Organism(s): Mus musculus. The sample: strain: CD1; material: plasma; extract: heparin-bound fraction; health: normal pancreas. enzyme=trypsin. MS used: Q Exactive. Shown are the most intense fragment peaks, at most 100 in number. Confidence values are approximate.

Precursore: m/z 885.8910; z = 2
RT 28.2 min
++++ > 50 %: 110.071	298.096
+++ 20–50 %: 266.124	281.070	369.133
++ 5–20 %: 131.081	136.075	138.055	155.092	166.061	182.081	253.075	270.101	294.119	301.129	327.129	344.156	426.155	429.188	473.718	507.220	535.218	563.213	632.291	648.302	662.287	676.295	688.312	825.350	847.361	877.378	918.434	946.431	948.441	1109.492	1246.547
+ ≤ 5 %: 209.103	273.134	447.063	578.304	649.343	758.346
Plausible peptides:
1. C[Carbamidomethyl]HAGHLNGVYHQGGTY: 0.99
Modifications: carbamidomethylation on C1
Elemental formula: C76H107N25O23S
Precursor error: -1.0 ppm
Share of listed intensity explained: 78%
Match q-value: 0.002
Source protein: Fibrinogen gamma chain (Fgg, Q8VCM7)
Residues: 364-379
Organism: Mus musculus
Measured neutral mass: 1769.767 Da
Fragment assignments: 110.071: imm(H) | 136.075: imm(Y) | 182.081: y1 | 209.103: HA internal | 266.124: HQ internal | 270.101: a2 | 273.134: YH-CO internal | 298.096: b2 | 301.129: YH internal | 344.156: QGGT internal | 369.133: b3 | 426.155: b4 | 429.188: YHQ internal | 473.718: b9++ | 507.220: y5-H2O | 535.218: a5 | 563.213: b5 | 648.302: a6 | 662.287: y6 | 676.295: b6 | 825.350: y7 | 847.361: b8 | 877.378: parent-NH3++ | 918.434: a9 | 946.431: b9 | 1109.492: b10 | 1246.547: b11